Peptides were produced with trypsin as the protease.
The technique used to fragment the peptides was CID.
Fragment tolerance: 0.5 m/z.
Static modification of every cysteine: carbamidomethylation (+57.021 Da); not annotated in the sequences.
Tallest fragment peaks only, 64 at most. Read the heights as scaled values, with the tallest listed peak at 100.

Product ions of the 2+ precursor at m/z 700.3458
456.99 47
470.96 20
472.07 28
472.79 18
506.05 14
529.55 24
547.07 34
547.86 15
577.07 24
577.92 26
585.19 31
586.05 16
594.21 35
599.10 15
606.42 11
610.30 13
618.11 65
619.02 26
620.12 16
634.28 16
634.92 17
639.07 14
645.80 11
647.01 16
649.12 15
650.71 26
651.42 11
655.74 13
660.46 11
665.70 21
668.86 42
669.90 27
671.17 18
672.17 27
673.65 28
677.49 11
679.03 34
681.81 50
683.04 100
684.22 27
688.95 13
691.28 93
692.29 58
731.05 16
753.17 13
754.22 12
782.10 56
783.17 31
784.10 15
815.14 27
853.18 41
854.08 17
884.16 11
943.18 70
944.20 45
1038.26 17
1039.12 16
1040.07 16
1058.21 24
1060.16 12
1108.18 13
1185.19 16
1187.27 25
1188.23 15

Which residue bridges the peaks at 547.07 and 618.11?
gap=71.04; residue=alanine (A); residue mass=71.04

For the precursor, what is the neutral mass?
Taking the proton mass 1.00728 off the m/z and then multiplying by 2 gives 1398.677 Da.

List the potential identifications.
{"YKVDYIAGGATQN": "very strong, 99%"}

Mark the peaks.
547.07 (y6) | 618.11 (y7) | 731.05 (y8) | 1108.18 (y11) | 506.05 (b4) | 782.10 (b6) | 853.18 (b7) | 1038.26 (b10) | 691.28 (prec-18^2+) | 619.02 (y7 13C) | 783.17 (b6 13C) | 854.08 (b7 13C)

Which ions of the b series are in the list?
b4, b6, b7 and b10.

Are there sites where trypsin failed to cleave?
The number of missed sites is 1: after K2.